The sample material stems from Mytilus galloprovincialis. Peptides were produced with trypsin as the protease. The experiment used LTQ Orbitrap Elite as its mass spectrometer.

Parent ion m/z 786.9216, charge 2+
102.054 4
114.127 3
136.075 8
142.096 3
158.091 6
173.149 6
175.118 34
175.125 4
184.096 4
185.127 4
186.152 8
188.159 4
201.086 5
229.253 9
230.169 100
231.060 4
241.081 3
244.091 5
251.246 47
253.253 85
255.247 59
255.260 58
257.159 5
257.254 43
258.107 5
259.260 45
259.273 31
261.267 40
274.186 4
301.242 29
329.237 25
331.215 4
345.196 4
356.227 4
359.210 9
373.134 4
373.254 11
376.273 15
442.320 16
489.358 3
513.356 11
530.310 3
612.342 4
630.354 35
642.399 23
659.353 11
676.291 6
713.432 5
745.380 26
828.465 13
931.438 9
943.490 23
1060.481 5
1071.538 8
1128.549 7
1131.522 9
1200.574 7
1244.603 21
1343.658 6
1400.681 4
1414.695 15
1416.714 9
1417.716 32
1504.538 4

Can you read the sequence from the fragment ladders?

With m/z 786.9216 and charge 2+, the precursor has a neutral mass of 1571.829 Da.

y ions in order from the C-terminus, measured from water plus a proton (19.018):
y1 175.118: +156.100 = R
y2 274.186: +99.068 = V
y3 373.254: +99.068 = V
y5 630.354: +257.100 = possibly A + W, or C(+57.02) + P, or E + Q (order not shown)
y6 745.380: +115.026 = D
y8 931.438: +186.058 = possibly A + D, or E + G (order not shown)
y9 1060.481: +129.043 = E
y10 1131.522: +71.041 = A
y11 1244.603: +113.081 = L/I
Remainder from the last y ion to MH+: 328.23 = V with the terminal +229.16

b series, reading in from the N-terminus, initial value a proton (1.007):
b1 329.237: +328.230 = V with the terminal +229.16
b2 442.320: +113.083 = L/I
b3 513.356: +71.036 = A
b4 642.399: +129.043 = E
b5 713.432: +71.033 = A
b6 828.465: +115.033 = D
b7 943.490: +115.025 = D
b8 1071.538: +128.048 = Q

From b 1071.538, y 373.254 and the neutral mass: 129.05 = E

So the match is (+229.16)-VLAEADDQEVVR, and its mass works out to 1571.836 Da. Telling L from I takes more than these masses.

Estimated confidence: 0.99
Marked peaks: {"230.17": "tag ion", "630.35": "y5", "175.12": "y1", "301.24": "a1", "745.38": "y6", "329.24": "b1", "642.40": "b4", "943.49": "b7", "1244.60": "y11", "442.32": "b2", "828.47": "b6", "513.36": "b3", "373.25": "y3", "1131.52": "y10", "931.44": "y8", "1071.54": "b8", "158.09": "y1-NH3", "257.16": "y2-NH3", "1060.48": "y9", "713.43": "b5", "274.19": "y2", "373.13": "internal DQE", "612.34": "y5-H2O", "356.23": "y3-NH3", "102.05": "imm. E"}